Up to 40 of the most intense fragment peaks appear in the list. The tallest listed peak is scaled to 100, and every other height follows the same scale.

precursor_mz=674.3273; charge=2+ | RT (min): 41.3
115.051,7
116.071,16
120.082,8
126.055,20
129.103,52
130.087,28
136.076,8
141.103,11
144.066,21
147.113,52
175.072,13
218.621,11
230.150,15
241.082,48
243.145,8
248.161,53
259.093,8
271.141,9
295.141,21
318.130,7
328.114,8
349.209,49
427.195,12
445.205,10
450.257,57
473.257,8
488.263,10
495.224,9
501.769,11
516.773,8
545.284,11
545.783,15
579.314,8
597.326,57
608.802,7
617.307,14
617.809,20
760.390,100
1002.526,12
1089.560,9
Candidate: (+42.01)-TDSK(+114.04)YFTTTK
Match confidence: almost certain
Molecular formula: C59H90N14O22; Theoretical neutral mass: 1346.6354 Da; Matched intensity: 77%; Bond coverage: 9 of 9; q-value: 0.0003
Explained peaks: a1 (116.071), immonium F (120.082), y1-H2O (129.103), y1-NH3 (130.087), immonium Y (136.076), b1 (144.066), y1 (147.113), y2-H2O (230.150), b2-H2O (241.082), y2 (248.161), b2 (259.093), a3 (318.130), b3-H2O (328.114), y3 (349.209), DSK(+114.04)-H2O internal (427.195), DSK(+114.04) internal (445.205), y4 (450.257), y7++ (501.769), y8++ (545.284), y5-H2O (579.314), y5 (597.326), y6 (760.390), y7 (1002.526), y8 (1089.560)

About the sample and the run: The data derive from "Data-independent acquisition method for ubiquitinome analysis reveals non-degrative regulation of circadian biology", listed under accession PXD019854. Material from Homo sapiens was analysed. Recorded for this sample: strain: U2OS; material: cells; treatment: MG132 (proteasome inhibitor); dose: 10 µM; time: 4 h; medium: DMEM with 10% fetal bovine serum; extract: diGly (K-ε-GG) antibody enrichment; fraction: pool P2. Enzyme: trypsin. The mass spectrometer used was Q Exactive, with HCD as the fragmentation method.